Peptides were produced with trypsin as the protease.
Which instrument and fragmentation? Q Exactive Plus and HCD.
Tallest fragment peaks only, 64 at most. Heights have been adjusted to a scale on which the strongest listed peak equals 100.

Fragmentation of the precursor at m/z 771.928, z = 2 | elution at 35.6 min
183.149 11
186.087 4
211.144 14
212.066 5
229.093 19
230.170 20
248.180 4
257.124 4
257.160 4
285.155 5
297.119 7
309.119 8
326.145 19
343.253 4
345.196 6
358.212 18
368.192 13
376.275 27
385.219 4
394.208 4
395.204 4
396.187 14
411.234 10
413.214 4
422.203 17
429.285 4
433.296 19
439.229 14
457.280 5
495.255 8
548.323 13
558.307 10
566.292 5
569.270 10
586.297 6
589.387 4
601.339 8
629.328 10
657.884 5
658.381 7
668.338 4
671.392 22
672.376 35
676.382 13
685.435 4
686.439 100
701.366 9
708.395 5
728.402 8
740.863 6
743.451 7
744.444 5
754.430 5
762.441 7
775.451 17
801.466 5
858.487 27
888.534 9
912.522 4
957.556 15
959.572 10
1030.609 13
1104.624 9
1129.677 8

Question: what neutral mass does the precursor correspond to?
1541.841 Da, calculated as (m/z − 1.00728) × 2.

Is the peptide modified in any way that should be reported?
Yes, it is modified: a TMT 6/10/11-plex tag on K13.

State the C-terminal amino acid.
Lysine, written K.

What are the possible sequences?
#1 NNPLFVGDPGVGK[TMT6plex]: very high

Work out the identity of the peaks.
* 686.439 = y5
* 376.275 = y1
* 858.487 = y7
* 230.170 = intact tag
* 229.093 = b2
* 433.296 = y2
* 326.145 = b3
* 358.212 = int(PLF)
* 422.203 = b4-NH3
* 957.556 = y8
* 211.144 = int(PL)
* 439.229 = b4
* 183.149 = int(PL-CO)
* 569.270 = b5-NH3
* 558.307 = a5
* 629.328 = int(PLFVGD)
* 411.234 = a4
* 1104.624 = y9
* 309.119 = b3-NH3
* 658.381 = y11^2 M+1
* 586.297 = b5
* 801.466 = y6
* 657.884 = y11^2
* 457.280 = int(PLFV)
* 212.066 = b2-NH3
* 668.338 = b6-NH3
* 589.387 = y4

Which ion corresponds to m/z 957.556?
That's y8 at m/z 957.556, in other words the last 8 residues (VGDPGVGK), charge 1+.

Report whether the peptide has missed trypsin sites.
No site was missed.

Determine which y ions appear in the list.
y1, y2, y4, y5, y6, y7, y8, y9 and y11.